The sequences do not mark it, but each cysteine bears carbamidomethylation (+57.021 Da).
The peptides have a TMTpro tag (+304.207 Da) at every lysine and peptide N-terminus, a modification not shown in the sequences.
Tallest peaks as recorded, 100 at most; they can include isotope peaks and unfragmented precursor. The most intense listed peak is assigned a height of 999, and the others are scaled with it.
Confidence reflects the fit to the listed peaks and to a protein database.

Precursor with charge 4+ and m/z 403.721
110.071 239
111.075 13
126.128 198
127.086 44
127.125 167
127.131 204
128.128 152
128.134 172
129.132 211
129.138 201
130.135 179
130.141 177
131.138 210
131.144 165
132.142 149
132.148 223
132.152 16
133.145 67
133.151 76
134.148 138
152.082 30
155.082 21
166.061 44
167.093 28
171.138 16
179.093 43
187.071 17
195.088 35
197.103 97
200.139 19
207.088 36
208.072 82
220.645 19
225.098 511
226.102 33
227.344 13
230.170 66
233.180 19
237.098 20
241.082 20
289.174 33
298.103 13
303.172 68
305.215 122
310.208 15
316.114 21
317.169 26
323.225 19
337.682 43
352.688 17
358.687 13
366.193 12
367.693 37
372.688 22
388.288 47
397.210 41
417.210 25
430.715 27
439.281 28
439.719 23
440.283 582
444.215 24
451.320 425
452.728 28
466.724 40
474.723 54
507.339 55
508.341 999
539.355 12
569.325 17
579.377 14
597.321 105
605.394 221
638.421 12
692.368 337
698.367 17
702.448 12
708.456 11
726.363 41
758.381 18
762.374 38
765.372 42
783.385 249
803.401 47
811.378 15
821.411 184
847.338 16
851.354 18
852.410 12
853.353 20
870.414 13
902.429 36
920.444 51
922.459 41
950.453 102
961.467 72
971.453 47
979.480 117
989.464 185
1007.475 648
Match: SHYEEGPGK (confidence 98%)
Modified residues: only the fixed ones; Calculated mass: 1610.8550 Da; Share of listed intensity explained: 67%; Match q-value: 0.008
Fragment annotation:
imm. H: 110.071
imm. H iso1: 111.075
reporter ion: 126.128
internal GP-CO: 127.086
reporter ion: 127.125
reporter ion: 127.131
reporter ion: 128.128
reporter ion: 128.134
reporter ion: 129.132
reporter ion: 129.138
reporter ion: 130.135
reporter ion: 130.141
reporter ion: 131.138
reporter ion: 131.144
reporter ion: 132.142
reporter ion: 132.148
reporter ion: 132.152
reporter ion: 133.145
reporter ion: 133.151
reporter ion: 134.148
internal GP: 155.082
internal EG: 187.071
internal EEG-H2O: 298.103
intact tag: 305.215
internal EEG: 316.114
b3-H2O²⁺: 337.682
y1: 451.320
b5-H2O²⁺: 466.724
y2: 508.341
y3: 605.394
b3: 692.368
b4-H2O: 803.401
b4: 821.411
a5: 922.459
b5: 950.453
a6: 979.480
b6-H2O: 989.464
b6: 1007.475

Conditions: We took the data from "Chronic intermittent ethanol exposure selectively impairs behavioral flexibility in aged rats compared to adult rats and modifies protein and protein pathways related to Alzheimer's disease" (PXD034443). The sample was prepared from Rattus norvegicus. Sample conditions: material: hippocampus; time: young adult (8 weeks old at start); tmt mix: ethanol gavage and water gavage rats; fraction: 21. The digestion used trypsin. The measurements were made on Q Exactive HF.